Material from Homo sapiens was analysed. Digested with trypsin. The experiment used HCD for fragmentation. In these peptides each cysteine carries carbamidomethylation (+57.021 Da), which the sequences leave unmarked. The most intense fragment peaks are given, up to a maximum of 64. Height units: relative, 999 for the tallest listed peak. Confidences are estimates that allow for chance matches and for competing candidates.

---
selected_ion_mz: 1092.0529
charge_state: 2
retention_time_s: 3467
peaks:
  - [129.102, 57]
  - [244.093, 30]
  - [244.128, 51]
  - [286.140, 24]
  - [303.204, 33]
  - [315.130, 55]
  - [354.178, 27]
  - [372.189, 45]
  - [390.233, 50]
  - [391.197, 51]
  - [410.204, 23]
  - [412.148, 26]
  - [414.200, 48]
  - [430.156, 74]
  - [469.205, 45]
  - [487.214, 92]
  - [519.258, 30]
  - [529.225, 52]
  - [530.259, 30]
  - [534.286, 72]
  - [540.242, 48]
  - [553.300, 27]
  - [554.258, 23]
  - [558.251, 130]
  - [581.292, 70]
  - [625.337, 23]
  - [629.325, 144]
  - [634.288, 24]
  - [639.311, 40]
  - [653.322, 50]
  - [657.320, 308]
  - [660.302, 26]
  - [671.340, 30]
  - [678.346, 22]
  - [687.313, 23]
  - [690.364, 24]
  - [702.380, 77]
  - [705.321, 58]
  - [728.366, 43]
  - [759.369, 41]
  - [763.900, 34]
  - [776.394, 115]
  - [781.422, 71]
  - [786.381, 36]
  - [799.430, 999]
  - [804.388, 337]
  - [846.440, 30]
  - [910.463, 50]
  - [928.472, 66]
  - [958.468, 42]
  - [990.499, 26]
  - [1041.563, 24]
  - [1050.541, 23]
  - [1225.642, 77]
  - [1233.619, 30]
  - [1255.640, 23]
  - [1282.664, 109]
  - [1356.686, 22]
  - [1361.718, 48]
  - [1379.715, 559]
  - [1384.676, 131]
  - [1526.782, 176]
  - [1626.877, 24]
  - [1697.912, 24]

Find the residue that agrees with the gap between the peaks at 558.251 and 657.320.
Difference 99.069, in line with valine (V) (residue mass 99.068).

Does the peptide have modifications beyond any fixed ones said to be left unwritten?
No.

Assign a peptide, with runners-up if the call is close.
KDGADAVFPGPSLEPPAGSSGVK
Match confidence: 99%

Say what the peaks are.
129.102,y_1-H2O
244.093,internal DGA
244.128,b_2
286.140,internal DAV
303.204,y_3
315.130,internal GADA
354.178,b_4-H2O
372.189,b_4
390.233,y_4
410.204,internal PPAGS
469.205,b_5-H2O
487.214,b_5
519.258,b_11-H2O++
530.259,a_6
534.286,y_6
540.242,b_6-H2O
558.251,b_6
581.292,internal PGPSLE
629.325,a_7
639.311,b_7-H2O
657.320,b_7
690.364,y_15++
702.380,y_8
763.900,y_16++
776.394,a_8
781.422,y_9-H2O
786.381,b_8-H2O
799.430,y_9
804.388,b_8
910.463,y_10-H2O
928.472,y_10
958.468,b_10
1041.563,y_11
1225.642,y_13
1255.640,b_13
1282.664,y_14
1356.686,a_14
1361.718,y_15-H2O
1379.715,y_15
1384.676,b_14
1526.782,y_16

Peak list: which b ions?
b2, b4, b5, b6, b7, b8, b10, b13 and b14.

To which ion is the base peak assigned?
The ion y_9 accounts for m/z 799.430: the last 9 residues (PPAGSSGVK), charge 1+.